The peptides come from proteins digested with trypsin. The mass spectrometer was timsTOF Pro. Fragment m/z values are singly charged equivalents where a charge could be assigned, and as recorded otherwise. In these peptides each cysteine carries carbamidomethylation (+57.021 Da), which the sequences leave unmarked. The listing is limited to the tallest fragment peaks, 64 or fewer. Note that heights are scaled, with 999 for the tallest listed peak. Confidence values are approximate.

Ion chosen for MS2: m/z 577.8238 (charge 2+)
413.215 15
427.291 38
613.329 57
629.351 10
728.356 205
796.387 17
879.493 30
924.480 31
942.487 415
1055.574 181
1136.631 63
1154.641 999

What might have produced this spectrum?
VLK[hydroxyisobutyryl]DSLHEK - good

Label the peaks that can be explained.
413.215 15 y(3)
427.291 38 b(3)
613.329 57 y(5)
629.351 10 b(5)
728.356 205 y(6)
796.387 17 n/a
879.493 30 b(7)
924.480 31 y(7)-H2O
942.487 415 y(7)
1055.574 181 y(8)
1136.631 63 n/a
1154.641 999 p

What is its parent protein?
Ras GTPase-activating-like protein IQGAP1 (Iqgap1, Q9JKF1), residues 1166 to 1174.

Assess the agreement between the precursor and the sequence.
The calculated m/z equals 577.8244; accordingly, the error equals -1.1 ppm.

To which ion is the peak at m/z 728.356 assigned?
The m/z 728.356 peak is y(6), meaning the last 6 residues (DSLHEK), charge 1+.

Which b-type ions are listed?
b3, b5 and b7.